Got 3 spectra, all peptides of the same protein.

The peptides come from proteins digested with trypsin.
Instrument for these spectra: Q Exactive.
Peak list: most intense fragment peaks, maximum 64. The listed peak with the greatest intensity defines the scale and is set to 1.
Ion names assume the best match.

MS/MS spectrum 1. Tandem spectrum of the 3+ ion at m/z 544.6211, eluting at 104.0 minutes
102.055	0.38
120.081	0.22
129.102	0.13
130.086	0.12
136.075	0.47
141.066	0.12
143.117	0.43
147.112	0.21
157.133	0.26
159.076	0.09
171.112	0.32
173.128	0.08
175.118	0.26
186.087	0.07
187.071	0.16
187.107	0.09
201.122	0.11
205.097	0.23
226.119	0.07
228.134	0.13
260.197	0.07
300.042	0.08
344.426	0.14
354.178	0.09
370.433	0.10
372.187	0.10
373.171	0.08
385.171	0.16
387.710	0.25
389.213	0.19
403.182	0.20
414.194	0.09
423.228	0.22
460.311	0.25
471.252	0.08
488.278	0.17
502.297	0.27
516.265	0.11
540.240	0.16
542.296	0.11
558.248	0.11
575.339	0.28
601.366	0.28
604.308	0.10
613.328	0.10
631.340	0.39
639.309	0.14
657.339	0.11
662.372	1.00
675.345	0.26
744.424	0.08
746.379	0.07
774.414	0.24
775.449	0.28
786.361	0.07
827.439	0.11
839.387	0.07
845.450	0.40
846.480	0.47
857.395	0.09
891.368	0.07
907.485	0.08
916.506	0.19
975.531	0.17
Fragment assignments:
- y1, 147.112
- y2, 260.197
- y4, 460.311
- y5, 575.339
- y6, 662.372
- y7, 775.449
- y8, 846.480
- y9, 975.531
- y9 2+, 488.278
- b2, 187.071
- b4, 414.194
- b6, 558.248
- b8, 786.361
- b9, 857.395
- y1-H2O, 129.102
- y1-NH3, 130.086
- b6-H2O, 540.240
- b7-H2O, 639.309
- b9-H2O, 839.387
- a2, 159.076
- internal VQGS, 372.187
- internal GSVE, 373.171
- internal ISDS, 403.182
- imm. E, 102.055
Best hit: ADVQGSVEAISDSLLK
Conf.: very high, 99%

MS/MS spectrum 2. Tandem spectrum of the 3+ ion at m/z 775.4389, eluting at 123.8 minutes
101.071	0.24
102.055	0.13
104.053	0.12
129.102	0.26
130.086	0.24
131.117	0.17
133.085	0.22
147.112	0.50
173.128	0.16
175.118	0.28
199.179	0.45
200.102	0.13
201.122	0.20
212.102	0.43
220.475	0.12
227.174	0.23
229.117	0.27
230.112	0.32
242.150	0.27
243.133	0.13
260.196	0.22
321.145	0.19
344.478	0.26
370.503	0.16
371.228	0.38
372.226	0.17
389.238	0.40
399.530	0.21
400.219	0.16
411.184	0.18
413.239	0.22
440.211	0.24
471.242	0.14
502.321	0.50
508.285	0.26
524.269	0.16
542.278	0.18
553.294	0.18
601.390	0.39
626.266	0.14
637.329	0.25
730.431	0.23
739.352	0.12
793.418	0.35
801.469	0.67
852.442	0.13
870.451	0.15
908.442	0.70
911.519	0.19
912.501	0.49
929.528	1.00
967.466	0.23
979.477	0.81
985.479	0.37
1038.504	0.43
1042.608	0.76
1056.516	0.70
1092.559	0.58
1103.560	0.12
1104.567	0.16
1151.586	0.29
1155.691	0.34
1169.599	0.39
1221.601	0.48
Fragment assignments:
- y1, 147.112
- y2, 260.196
- y3, 389.238
- y4, 502.321
- y5, 601.390
- y6, 730.431
- y7, 801.469
- y8, 929.528
- y9, 1042.608
- y10, 1155.691
- b3, 230.112
- b5, 400.219
- b9, 870.451
- b10, 985.479
- b11, 1056.516
- b12, 1169.599
- y1-H2O, 129.102
- y1-NH3, 130.086
- y3-H2O, 371.228
- y8-H2O, 911.519
- y8-NH3, 912.501
- b3-H2O, 212.102
- b8-H2O, 739.352
- b9-H2O, 852.442
- b10-H2O, 967.466
- b11-H2O, 1038.504
- b12-H2O, 1151.586
- a2, 101.071
- internal LL-CO, 199.179
- internal QA, 200.102
- internal ID-CO, 201.122
- internal LL, 227.174
- internal ID, 229.117
- internal LQ, 242.150
- internal EL, 243.133
- internal LLDA, 413.239
- internal IDEL, 471.242
- imm. E, 102.055
Best hit: AGTGIDELLDAILLQAEVLELK
Conf.: very high, 99%
Probable second peptide in the scan: GATVELADGVEGYLR (2+, m/z 775.40): y1 175.118, y4 508.285, y5 637.329, y7 793.418, y8 908.442, y9 979.477, y10 1092.559, y11 1221.601

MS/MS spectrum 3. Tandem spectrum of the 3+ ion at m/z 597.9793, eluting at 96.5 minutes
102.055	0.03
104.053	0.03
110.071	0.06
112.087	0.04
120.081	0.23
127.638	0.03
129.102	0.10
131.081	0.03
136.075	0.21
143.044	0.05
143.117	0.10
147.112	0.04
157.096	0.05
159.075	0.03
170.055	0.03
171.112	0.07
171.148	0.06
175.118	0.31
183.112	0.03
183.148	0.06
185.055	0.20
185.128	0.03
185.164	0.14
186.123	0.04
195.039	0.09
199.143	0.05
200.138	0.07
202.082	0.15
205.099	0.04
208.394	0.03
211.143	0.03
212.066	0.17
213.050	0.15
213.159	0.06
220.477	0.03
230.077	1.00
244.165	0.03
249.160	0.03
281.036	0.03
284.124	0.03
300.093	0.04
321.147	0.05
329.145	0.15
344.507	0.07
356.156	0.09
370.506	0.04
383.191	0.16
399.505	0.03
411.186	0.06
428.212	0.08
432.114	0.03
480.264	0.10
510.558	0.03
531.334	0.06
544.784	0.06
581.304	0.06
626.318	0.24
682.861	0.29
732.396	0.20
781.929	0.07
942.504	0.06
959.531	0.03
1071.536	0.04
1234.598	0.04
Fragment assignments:
- y1, 175.118
- y4, 531.334
- y8, 959.531
- y8 2+, 480.264
- y9 2+, 544.784
- y10 2+, 626.318
- y11 2+, 682.861
- y12 2+, 732.396
- y13 2+, 781.929
- b2, 230.077
- b3, 329.145
- b4, 428.212
- y8-NH3, 942.504
- y9-NH3, 1071.536
- y10-NH3, 1234.598
- b2-H2O, 212.066
- b2-NH3, 213.050
- b4-NH3, 411.186
- a2, 202.082
- internal VV-CO, 171.148
- internal VI-CO, 185.164
- internal VV, 199.143
- internal VI, 213.159
- imm. E, 102.055
- imm. R-NH3, 112.087
- imm. Y, 136.075
Best hit: DNVVIYEGELESLRR
Conf.: very high, 99%

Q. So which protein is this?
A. Translation initiation factor IF-2 (infB, P0A706, Escherichia coli).

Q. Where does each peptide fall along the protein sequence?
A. AGTGIDELLDAILLQAEVLELK (537-558), ADVQGSVEAISDSLLK (695-710), DNVVIYEGELESLRR (833-847).

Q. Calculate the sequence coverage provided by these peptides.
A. 53 of 890 residues (6%).